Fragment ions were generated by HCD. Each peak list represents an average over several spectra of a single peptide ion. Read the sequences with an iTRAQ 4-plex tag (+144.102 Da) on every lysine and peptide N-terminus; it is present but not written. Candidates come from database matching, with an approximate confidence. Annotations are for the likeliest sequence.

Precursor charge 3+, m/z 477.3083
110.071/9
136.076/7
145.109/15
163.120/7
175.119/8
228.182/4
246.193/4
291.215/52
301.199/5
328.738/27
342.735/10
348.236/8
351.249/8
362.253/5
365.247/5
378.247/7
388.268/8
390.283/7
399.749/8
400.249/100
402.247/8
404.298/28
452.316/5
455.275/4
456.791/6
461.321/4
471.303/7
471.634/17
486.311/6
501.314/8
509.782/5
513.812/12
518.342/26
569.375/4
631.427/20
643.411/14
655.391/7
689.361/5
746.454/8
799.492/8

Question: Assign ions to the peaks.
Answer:
ion	m/z
y1 +K	291.22
y2 +L	404.30
y3 +N	518.34
y4 +L	631.43
y5 +D	746.45
b4++	342.74
b5 +D	799.49
b5++	400.25
b6++ +L	456.79
b7++ +N	513.81
y3-NH3	501.31
parent-H2O+++	471.30
parent-NH3+++	471.63
whole tag	145.11

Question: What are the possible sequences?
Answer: KGPIDLNLK
Probability correct: 99%

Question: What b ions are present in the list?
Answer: b4, b5, b6 and b7.

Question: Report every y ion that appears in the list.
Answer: y1, y2, y3, y4 and y5.